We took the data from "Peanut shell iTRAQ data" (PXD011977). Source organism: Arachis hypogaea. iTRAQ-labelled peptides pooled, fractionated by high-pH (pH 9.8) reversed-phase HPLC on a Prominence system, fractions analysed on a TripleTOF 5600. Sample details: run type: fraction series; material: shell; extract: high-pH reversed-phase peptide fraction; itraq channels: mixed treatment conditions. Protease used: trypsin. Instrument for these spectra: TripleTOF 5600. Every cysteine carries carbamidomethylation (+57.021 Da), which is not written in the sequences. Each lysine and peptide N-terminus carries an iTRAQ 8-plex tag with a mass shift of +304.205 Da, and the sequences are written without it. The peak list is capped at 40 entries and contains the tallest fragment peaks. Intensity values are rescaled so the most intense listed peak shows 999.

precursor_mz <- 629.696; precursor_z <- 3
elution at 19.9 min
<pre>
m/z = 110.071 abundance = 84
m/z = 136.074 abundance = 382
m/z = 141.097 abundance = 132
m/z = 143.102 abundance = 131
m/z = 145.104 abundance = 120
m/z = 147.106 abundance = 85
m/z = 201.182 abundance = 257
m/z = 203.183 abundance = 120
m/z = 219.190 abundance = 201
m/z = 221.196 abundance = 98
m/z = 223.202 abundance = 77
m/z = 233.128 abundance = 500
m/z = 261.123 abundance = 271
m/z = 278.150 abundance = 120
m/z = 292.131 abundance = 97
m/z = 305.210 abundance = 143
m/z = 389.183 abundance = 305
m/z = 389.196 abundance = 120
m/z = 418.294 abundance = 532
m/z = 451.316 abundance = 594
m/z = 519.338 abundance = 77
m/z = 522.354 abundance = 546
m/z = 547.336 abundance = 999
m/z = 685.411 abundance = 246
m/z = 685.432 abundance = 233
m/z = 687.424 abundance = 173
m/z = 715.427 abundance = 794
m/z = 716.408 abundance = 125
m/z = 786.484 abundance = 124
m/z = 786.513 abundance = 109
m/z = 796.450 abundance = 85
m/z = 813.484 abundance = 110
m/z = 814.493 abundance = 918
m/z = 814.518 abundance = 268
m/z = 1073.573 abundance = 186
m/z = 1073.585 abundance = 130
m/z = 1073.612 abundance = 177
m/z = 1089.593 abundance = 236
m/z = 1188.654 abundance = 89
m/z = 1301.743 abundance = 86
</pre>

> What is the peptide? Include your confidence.
IEPAVPYQYAK, probability 0.99

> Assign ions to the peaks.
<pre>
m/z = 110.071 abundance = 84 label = ?
m/z = 136.074 abundance = 382 label = immonium Y
m/z = 141.097 abundance = 132 label = ?
m/z = 143.102 abundance = 131 label = ?
m/z = 145.104 abundance = 120 label = ?
m/z = 147.106 abundance = 85 label = ?
m/z = 201.182 abundance = 257 label = ?
m/z = 203.183 abundance = 120 label = ?
m/z = 219.190 abundance = 201 label = ?
m/z = 221.196 abundance = 98 label = ?
m/z = 223.202 abundance = 77 label = ?
m/z = 233.128 abundance = 500 label = int PY-CO
m/z = 261.123 abundance = 271 label = int PY
m/z = 278.150 abundance = 120 label = ?
m/z = 292.131 abundance = 97 label = ?
m/z = 305.210 abundance = 143 label = cleaved tag
m/z = 389.183 abundance = 305 label = int PYQ
m/z = 389.196 abundance = 120 label = ?
m/z = 418.294 abundance = 532 label = b1
m/z = 451.316 abundance = 594 label = y1
m/z = 519.338 abundance = 77 label = a2
m/z = 522.354 abundance = 546 label = y2
m/z = 547.336 abundance = 999 label = b2
m/z = 685.411 abundance = 246 label = y3
m/z = 685.432 abundance = 233 label = ?
m/z = 687.424 abundance = 173 label = ?
m/z = 715.427 abundance = 794 label = b4
m/z = 716.408 abundance = 125 label = ?
m/z = 786.484 abundance = 124 label = ?
m/z = 786.513 abundance = 109 label = ?
m/z = 796.450 abundance = 85 label = y4-NH3
m/z = 813.484 abundance = 110 label = ?
m/z = 814.493 abundance = 918 label = b5
m/z = 814.518 abundance = 268 label = ?
m/z = 1073.573 abundance = 186 label = ?
m/z = 1073.585 abundance = 130 label = y6
m/z = 1073.612 abundance = 177 label = ?
m/z = 1089.593 abundance = 236 label = ?
m/z = 1188.654 abundance = 89 label = ?
m/z = 1301.743 abundance = 86 label = ?
</pre>

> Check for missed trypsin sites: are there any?
Missed cleavages: none.

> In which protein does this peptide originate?
Allene oxide synthase (Ahy_A03g016596, A0A445E3T0), residues 349 to 359; number of other genes with the same peptide: 1.